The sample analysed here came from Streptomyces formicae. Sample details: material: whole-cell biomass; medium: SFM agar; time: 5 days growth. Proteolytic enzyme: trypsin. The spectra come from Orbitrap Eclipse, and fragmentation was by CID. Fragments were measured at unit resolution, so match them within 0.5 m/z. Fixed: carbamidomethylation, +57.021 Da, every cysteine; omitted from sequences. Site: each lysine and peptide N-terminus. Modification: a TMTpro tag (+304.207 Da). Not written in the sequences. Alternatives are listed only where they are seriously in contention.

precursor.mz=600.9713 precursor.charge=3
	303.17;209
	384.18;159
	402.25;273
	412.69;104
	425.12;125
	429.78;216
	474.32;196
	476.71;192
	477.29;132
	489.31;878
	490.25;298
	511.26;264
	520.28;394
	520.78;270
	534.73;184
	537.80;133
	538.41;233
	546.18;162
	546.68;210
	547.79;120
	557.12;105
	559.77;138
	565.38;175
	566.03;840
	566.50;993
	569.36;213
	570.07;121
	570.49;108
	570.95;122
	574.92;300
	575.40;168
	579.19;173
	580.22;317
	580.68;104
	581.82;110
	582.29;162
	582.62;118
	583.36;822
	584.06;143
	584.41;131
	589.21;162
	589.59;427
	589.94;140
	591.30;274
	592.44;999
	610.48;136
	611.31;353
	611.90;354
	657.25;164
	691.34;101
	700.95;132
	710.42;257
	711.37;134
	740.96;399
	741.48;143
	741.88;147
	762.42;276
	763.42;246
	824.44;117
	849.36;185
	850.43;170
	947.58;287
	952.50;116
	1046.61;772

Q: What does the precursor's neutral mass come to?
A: 1799.892 Da, the result of (m/z minus 1.00728) times 3.

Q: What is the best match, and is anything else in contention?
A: NYQGGQSCISVQR 0.99

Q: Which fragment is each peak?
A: 303.17 -> y2, 402.25 -> y3, 476.71 -> b6 2+, 489.31 -> y4, 490.25 -> y4 13C, 520.28 -> b7 2+, 546.68 -> y10 2+, 582.29 -> b2, 610.48 -> y11 2+, 710.42 -> b3, 711.37 -> b3 13C, 740.96 -> b11-H2O 2+, 762.42 -> y6, 824.44 -> b5, 849.36 -> y7, 952.50 -> b6

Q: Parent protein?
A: Aldehyde dehydrogenase family protein (KY5_5834, A0A291QGX0), residues 280 to 292; it is shared, with other genes numbering 1.

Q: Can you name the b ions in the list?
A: b2, b3, b5, b6 and b7.